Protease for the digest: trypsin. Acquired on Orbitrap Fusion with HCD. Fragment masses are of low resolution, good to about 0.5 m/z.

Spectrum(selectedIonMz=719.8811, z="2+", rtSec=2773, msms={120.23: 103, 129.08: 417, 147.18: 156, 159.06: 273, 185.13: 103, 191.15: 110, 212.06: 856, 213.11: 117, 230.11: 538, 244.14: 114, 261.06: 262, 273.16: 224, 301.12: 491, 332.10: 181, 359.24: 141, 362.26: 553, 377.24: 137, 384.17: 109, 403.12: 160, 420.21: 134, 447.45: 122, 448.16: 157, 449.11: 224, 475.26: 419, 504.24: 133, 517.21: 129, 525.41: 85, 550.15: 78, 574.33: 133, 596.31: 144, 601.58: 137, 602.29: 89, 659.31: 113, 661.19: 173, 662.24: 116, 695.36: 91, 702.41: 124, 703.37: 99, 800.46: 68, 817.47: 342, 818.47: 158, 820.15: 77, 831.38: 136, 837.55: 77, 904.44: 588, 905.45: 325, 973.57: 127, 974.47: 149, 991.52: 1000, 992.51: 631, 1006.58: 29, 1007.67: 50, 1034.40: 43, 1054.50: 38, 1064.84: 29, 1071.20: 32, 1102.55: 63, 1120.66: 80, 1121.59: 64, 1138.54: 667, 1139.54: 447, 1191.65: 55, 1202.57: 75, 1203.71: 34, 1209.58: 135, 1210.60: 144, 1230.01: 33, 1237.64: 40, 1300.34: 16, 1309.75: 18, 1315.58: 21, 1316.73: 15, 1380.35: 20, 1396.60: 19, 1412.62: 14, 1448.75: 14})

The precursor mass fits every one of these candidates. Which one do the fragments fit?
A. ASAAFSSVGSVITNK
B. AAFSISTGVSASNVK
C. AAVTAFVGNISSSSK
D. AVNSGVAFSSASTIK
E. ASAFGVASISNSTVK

ASAAFSSVGSVITNK, labeled A. b and y ions matched in the spectrum: 16 for A, 5 for B, 2 for C, 3 for D and 5 for E.

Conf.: 99%
Peak assignments: 120.23 [imm F] | 129.08 [y1-H2O] | 147.18 [y1] | 159.06 [b2] | 212.06 [b3-H2O] | 230.11 [b3] | 244.14 [y2-NH3] | 261.06 [y2] | 273.16 [a4] | 301.12 [b4] | 362.26 [y3] | 420.21 [a5] | 448.16 [b5] | 475.26 [y4] | 517.21 [b6-H2O] | 574.33 [y5] | 596.31 [y12-H2O^2] | 800.46 [y8-NH3] | 817.47 [y8] | 818.47 [y8 isotope] | 904.44 [y9] | 905.45 [y9 isotope] | 973.57 [y10-H2O] | 974.47 [y10-NH3] | 991.52 [y10] | 992.51 [y10 isotope] | 1120.66 [y11-H2O] | 1138.54 [y11] | 1139.54 [y11 isotope] | 1191.65 [y12-H2O] | 1209.58 [y12]